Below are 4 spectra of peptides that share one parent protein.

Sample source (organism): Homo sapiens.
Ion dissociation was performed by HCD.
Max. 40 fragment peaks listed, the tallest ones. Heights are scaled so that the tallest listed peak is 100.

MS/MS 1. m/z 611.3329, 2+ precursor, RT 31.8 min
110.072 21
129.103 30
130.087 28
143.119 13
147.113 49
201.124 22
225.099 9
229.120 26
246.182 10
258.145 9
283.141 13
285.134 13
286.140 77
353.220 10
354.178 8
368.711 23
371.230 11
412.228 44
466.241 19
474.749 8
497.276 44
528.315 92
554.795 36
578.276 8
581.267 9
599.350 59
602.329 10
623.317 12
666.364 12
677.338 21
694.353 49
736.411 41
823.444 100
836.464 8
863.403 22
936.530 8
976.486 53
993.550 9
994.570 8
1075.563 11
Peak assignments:
y1 147.11
y2 246.18
y5 528.32
y6 599.35
y7 736.41
y7 2+ 368.71
y8 823.44
y8 2+ 412.23
y9 936.53
y10 993.55
y10 2+ 497.28
y11 2+ 554.80
b2 229.12
b3 286.14
b6 623.32
b7 694.35
b10 976.49
b11 1075.56
y1-H2O 129.10
y1-NH3 130.09
a2 201.12
a3 258.15
precursor-H2O 2+ 602.33
internal SH 225.10
internal APN 283.14
internal APNA 354.18
Imm-H 110.07
Top candidate: LDGISHAPNAVK
Confidence in the match: very strong, 99%

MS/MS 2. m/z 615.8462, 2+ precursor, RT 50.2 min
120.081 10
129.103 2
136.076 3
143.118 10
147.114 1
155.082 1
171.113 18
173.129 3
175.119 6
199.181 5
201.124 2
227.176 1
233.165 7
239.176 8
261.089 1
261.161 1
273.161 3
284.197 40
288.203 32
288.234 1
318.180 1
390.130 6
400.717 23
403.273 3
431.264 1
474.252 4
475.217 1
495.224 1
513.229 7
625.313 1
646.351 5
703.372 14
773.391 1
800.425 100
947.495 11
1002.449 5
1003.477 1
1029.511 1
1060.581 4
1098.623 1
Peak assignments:
y1 175.12
y2 288.20
y6 646.35
y7 703.37
y8 800.43
y8 2+ 400.72
y9 947.50
y9 2+ 474.25
y10 1060.58
b2 171.11
b3 284.20
b4 431.26
a2 143.12
a4 403.27
internal PG 155.08
internal IL-CO 199.18
internal IL 227.18
internal LF-CO 233.17
internal LF 261.16
internal PGGSVD 513.23
Imm-F 120.08
Top candidate: GILFPGGSVDLR
Confidence in the match: very strong, 99%

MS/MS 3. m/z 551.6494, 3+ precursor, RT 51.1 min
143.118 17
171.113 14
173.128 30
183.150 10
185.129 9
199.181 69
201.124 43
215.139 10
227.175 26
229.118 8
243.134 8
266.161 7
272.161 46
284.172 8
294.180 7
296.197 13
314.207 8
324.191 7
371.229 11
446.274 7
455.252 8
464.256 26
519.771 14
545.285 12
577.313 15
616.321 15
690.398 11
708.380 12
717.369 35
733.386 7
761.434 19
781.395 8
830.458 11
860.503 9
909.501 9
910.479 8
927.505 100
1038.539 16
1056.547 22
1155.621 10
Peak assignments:
y2 284.17
y4 545.29
y5 616.32
y6 717.37
y7 830.46
y8 927.51
y8 2+ 464.26
y9 1056.55
y10 1155.62
b2 227.18
b3 314.21
y2-H2O 266.16
y8-H2O 909.50
y8-NH3 910.48
y8-H2O 2+ 455.25
y9-H2O 1038.54
y9-H2O 2+ 519.77
b3-H2O 296.20
a2 199.18
internal AV-CO 143.12
internal AV 171.11
internal LS-CO 173.13
internal LA 185.13
internal LS 201.12
internal LT 215.14
internal VE 229.12
internal SLA 272.16
internal SLAV 371.23
Top candidate: LLSLAVEPLTANFHK
Confidence in the match: very strong, 99%

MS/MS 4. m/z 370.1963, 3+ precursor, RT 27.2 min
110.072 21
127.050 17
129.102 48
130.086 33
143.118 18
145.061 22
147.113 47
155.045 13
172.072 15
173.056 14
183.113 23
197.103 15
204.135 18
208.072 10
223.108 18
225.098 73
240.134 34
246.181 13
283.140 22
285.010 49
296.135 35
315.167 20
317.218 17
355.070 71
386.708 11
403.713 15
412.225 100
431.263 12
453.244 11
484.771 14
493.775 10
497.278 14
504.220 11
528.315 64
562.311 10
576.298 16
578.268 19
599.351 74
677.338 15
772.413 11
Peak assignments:
y1 147.11
y2 246.18
y3 317.22
y4 431.26
y5 528.32
y6 599.35
y8 2+ 412.23
y10 2+ 497.28
b2 173.06
y1-H2O 129.10
y1-NH3 130.09
y8-NH3 2+ 403.71
b2-H2O 155.05
a2 145.06
internal SH-CO 197.10
internal SH 225.10
internal APN 283.14
internal SHA 296.14
Imm-H 110.07
Top candidate: DGISHAPNAVK
Confidence in the match: very strong, 99%

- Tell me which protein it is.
  Gamma-glutamyl hydrolase (GGH, Q92820).

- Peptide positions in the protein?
  GILFPGGSVDLR (92-103), LLSLAVEPLTANFHK (182-196), LDGISHAPNAVK (255-266), DGISHAPNAVK (256-266).

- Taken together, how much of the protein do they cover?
  Together they cover 39 out of 318 residues (12%).